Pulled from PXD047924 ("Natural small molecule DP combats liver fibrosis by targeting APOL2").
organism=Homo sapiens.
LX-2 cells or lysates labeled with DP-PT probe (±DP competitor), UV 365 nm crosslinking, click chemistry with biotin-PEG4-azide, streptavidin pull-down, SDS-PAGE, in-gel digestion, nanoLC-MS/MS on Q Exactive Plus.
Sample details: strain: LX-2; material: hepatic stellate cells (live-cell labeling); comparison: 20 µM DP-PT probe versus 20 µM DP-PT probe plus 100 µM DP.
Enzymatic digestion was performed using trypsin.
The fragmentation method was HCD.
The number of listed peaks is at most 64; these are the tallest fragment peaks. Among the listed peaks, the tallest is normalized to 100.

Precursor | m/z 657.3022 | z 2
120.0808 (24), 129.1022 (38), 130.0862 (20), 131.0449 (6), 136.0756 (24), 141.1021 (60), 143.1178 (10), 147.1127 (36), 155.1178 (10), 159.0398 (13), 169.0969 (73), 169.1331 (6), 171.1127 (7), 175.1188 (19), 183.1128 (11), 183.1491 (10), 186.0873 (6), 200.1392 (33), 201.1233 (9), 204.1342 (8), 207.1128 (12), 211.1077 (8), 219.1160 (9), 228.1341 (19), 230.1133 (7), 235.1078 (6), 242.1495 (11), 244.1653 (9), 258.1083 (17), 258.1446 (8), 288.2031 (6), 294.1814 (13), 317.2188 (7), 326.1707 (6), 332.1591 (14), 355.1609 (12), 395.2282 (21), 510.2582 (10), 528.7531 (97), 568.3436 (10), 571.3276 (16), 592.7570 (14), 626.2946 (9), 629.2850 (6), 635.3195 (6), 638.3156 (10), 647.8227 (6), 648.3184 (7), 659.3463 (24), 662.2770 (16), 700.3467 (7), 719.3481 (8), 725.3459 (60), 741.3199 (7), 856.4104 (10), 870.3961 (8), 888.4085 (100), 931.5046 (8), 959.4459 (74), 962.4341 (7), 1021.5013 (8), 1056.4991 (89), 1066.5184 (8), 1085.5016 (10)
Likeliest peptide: [+43.0058]-DVPAYSQDTFK (prob. 90%)
Modified residues: carbamylation on the N-terminus
Monoisotopic mass: 1312.5935 Da
Precursor mass error: -2.8 ppm
Cleavages seen: 10 of 10
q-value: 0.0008
Source protein: Dolichyl-diphosphooligosaccharide--protein glycosyltransferase subunit 1 (RPN1, P04843)
Protein positions: 205-215
Species: Homo sapiens
Observed mass: 1312.590 Da
Annotation: imm F (120.08) | y1-H2O (129.10) | y1-NH3 (130.09) | a1 (131.04) | imm Y (136.08) | internal PA-CO (141.10) | y1 (147.11) | b1 (159.04) | internal PA (169.10) | internal AY-CO (207.11) | a2 (230.11) | internal AY (235.11) | b2 (258.11) | y2 (294.18) | internal PAY (332.16) | b3 (355.16) | y3 (395.23) | y4 (510.26) | y9++ (528.75) | y5 (638.32) | internal PAYSQD (662.28) | y6 (725.35) | y7-H2O (870.40) | y7 (888.41) | y8 (959.45) | y9 (1056.50)